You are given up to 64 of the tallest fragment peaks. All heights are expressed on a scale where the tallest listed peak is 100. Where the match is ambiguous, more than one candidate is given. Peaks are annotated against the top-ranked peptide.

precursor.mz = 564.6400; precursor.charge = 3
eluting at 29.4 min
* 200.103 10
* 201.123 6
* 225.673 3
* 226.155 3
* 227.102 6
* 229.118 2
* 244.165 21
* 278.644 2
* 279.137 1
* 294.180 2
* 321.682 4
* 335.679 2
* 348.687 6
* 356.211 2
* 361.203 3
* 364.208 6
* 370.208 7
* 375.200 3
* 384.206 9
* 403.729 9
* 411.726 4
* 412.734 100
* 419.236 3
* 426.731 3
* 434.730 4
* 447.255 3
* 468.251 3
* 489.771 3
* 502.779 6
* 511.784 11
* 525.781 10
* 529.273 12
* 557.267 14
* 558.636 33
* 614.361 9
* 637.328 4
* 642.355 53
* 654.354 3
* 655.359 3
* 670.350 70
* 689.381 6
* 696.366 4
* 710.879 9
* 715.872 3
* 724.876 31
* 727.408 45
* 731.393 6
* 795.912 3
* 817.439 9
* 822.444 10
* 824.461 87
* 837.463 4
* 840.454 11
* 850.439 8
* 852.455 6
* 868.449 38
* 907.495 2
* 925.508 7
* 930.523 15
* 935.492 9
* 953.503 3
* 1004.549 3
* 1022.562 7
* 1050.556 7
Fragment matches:
- internal SL, 201.123
- y2-H2O, 226.155
- internal EP, 227.102
- y2, 244.165
- b5^2, 279.137
- b6^2, 335.679
- y6^2, 364.208
- b7-H2O^2, 375.200
- b7^2, 384.206
- y7-H2O^2, 403.729
- y7^2, 412.734
- b8^2, 434.730
- y9-H2O^2, 502.779
- y9^2, 511.784
- a5, 529.273
- b5, 557.267
- precursor-H2O^3, 558.636
- a6, 642.355
- b6, 670.350
- b13-H2O^2, 715.872
- b13^2, 724.876
- y6, 727.408
- y7, 824.461
- a8, 840.454
- b8-H2O, 850.439
- b8, 868.449
- y8-H2O, 907.495
- y8, 925.508
- y9-H2O, 1004.549
- y9, 1022.562
Ranking:
- S(+27.99)RTPSLPTPPTREPK	very low, 25%
- SRT(+27.99)PSLPTPPTREPK	very low, 5%
- SRTPS(+27.99)LPTPPTREPK	very low, 5%
Observed mass: 1690.898 Da

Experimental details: Source organism: Homo sapiens. Recombinant human tau isoforms (2N4R, 1N4R, 0N3R) were phosphorylated in vitro by different kinases (GSK3β, TTBK1, DYRK1A, CDK) or left untreated, to map kinase-specific phosphorylation, acetylation and methylation sites. Digests were analyzed by both CZE-MS/MS and nanoRPLC-MS/MS in technical triplicates, and site lists were compiled across platforms. Recorded for this sample: material: recombinant tau protein; treatment: GSK3β in vitro phosphorylation; tau isoform: 2N4R. enzyme=trypsin. How were the spectra acquired? On Orbitrap Exploris 480, using HCD.